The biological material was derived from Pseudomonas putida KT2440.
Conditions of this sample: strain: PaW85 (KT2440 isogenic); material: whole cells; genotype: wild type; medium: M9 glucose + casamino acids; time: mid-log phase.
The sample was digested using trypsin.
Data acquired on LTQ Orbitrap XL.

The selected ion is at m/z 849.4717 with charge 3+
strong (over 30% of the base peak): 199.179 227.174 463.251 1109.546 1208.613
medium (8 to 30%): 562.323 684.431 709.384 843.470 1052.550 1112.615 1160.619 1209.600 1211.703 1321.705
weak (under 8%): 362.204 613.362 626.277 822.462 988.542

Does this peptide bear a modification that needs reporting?
Nope.

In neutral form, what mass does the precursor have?
The value is 2545.393 Da, the product of (m/z − 1.00728) and 3.

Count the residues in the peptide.
It has 23 residues.

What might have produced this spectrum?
{"ILTDKIGEKVQLVGDDLFVTNTK": "99%"}

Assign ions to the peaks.
1109.55 = y10; 199.18 = a2; 1208.61 = y11; 227.17 = b2; 463.25 = y4; 1160.62 = y21²⁺; 1321.71 = y12; 709.38 = y6; 684.43 = b6; 843.47 = precursor-H2O³⁺; 562.32 = y5; 822.46 = y7; 613.36 = b11²⁺; 988.54 = y18²⁺; 362.20 = y3

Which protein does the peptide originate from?
Enolase (eno, Q88MF9), residues 302 to 324.

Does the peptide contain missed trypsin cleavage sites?
2 found, after K5 and K9.

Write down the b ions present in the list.
b2, b6 and b11.